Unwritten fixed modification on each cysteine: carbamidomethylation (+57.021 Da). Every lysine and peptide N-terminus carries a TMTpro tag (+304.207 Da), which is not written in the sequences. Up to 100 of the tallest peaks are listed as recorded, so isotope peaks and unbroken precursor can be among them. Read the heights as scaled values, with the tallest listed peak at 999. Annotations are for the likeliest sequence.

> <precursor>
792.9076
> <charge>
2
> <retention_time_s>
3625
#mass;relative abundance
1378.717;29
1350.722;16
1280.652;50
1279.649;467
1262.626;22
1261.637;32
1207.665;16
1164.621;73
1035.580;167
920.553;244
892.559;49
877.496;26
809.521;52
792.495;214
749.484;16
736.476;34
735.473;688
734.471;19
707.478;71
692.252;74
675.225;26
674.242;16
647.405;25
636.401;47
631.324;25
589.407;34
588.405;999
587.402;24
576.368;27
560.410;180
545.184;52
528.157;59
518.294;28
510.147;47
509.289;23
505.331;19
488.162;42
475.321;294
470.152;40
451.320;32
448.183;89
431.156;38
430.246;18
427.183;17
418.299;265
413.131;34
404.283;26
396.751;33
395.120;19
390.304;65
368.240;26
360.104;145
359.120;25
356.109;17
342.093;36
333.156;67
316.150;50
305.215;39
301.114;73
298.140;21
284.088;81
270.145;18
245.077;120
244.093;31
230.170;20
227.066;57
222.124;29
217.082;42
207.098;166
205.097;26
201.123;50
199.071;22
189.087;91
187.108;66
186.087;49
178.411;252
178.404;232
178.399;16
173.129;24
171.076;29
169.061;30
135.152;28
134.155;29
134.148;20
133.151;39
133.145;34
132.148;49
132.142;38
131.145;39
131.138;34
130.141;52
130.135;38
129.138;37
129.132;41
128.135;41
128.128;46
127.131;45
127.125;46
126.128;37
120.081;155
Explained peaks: 120.081 Imm-F | 126.128 reporter | 127.125 reporter | 127.131 reporter | 128.128 reporter | 128.135 reporter | 129.132 reporter | 129.138 reporter | 130.135 reporter | 130.141 reporter | 131.138 reporter | 131.145 reporter | 132.142 reporter | 132.148 reporter | 133.145 reporter | 133.151 reporter | 134.148 reporter | 134.155 reporter | 135.152 reporter | 173.129 int(VT-CO) | 186.087 int(GQ) | 189.087 y2-H2O | 201.123 int(VT) | 205.097 int(FG) | 207.098 y2 | 217.082 int(DE-CO) | 227.066 int(DE-H2O) | 244.093 int(QD) | 245.077 int(DE) | 298.140 int(DVT-H2O) | 301.114 int(GQD) | 305.215 whole tag | 316.150 int(DVT) | 333.156 int(FGQ) | 342.093 int(DED-H2O) | 360.104 int(DED) | 390.304 a1 | 418.299 b1 | 448.183 int(FGQD) | 475.321 b2 | 488.162 int(QDED) | 560.410 a3 | 588.405 b3 | 589.407 b3 iso1 | 707.478 a4 | 735.473 b4 | 736.476 b4 iso1 | 892.559 a6 | 920.553 b6 | 1035.580 b7 | 1164.621 b8 | 1261.637 b9-H2O | 1279.649 b9 | 1280.652 b9 iso1 | 1350.722 a10 | 1378.717 b10
Interpretation: IGIFGQDEDVTS
Chance of being right: 99%
Modified residues: only the fixed ones
Calculated monoisotopic mass: 1583.8004 Da
Explained intensity: 75%
Cleavages seen: 9 of 11
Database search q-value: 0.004
From protein: Sarcoplasmic/endoplasmic reticulum calcium ATPase 2 (ATP2A2, P16615)
Location: 638-649
Species: Homo sapiens
Peptide ends: one end was not made by the enzyme
Order not fixed by the main ion series: G5-Q6, T11-S12

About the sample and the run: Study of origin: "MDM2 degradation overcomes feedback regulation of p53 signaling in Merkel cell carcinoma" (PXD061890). Organism(s): Homo sapiens. Protease: trypsin. The instrument was Orbitrap Fusion Lumos, and the fragmentation method was HCD.